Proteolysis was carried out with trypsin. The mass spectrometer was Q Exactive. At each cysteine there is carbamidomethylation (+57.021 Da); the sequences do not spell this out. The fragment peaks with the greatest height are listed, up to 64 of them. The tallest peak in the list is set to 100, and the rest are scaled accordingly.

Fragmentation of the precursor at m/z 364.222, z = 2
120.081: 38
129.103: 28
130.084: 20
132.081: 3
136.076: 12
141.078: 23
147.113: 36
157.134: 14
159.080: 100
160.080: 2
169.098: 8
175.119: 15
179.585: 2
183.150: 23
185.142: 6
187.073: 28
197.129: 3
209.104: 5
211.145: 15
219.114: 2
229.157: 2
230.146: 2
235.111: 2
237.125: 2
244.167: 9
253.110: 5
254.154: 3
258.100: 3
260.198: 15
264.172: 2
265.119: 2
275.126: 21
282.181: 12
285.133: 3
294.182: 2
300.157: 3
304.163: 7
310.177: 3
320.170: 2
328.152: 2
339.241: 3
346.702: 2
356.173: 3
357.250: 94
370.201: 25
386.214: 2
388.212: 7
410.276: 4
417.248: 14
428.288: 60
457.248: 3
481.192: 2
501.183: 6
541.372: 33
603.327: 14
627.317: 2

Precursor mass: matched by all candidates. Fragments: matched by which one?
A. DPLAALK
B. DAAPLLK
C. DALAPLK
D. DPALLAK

Candidate C, DALAPLK.

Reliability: secure, 99%
Peak assignments: 129.103 is y1-H2O | 130.084 is y1-NH3 | 147.113 is y1 | 187.073 is b2 | 260.198 is y2 | 282.181 is internal LAP | 300.157 is b3 | 339.241 is y3-H2O | 357.250 is y3 | 410.276 is y4-H2O | 428.288 is y4 | 541.372 is y5